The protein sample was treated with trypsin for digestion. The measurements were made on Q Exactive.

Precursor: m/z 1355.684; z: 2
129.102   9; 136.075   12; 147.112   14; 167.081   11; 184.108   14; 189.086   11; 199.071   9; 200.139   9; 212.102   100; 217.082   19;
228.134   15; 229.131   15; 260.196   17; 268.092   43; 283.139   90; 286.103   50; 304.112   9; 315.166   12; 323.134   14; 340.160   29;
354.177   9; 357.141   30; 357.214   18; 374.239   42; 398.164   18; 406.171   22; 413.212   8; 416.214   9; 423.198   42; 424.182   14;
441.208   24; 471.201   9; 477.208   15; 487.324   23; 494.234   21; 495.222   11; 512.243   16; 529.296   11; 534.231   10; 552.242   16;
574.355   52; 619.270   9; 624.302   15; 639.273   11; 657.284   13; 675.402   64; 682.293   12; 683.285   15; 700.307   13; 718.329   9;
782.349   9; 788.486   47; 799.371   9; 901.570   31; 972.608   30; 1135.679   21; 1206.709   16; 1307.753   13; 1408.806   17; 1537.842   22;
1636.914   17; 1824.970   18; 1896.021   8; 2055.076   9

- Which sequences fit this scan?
  * DTSAPNAGTAGMVETTAYALLTSLNLK | 99%

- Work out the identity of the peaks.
  m/z 129.102: y1-H2O+
m/z 136.075: immonium Y
m/z 147.112: y1+
m/z 184.108: internal PN-CO
m/z 189.086: a2+
m/z 199.071: b2-H2O+
m/z 200.139: internal LN-CO
m/z 212.102: internal PN
m/z 217.082: b2+
m/z 228.134: internal LN
m/z 260.196: y2+
m/z 283.139: internal APN
m/z 286.103: b3-H2O+
m/z 304.112: b3+
m/z 315.166: internal SLN
m/z 340.160: internal PNAG
m/z 354.177: internal APNA
m/z 357.141: b4-H2O+
m/z 357.214: y3-NH3+
m/z 374.239: y3+
m/z 416.214: internal TSLN
m/z 441.208: internal PNAGT
m/z 487.324: y4+
m/z 512.243: internal PNAGTA
m/z 574.355: y5+
m/z 639.273: b7-H2O+
m/z 657.284: b7+
m/z 675.402: y6+
m/z 788.486: y7+
m/z 901.570: y8+
m/z 972.608: y9+
m/z 1135.679: y10+
m/z 1206.709: y11+
m/z 1307.753: y12+
m/z 1408.806: y13+
m/z 1537.842: y14+
m/z 1636.914: y15+
m/z 1824.970: y17+
m/z 1896.021: y18+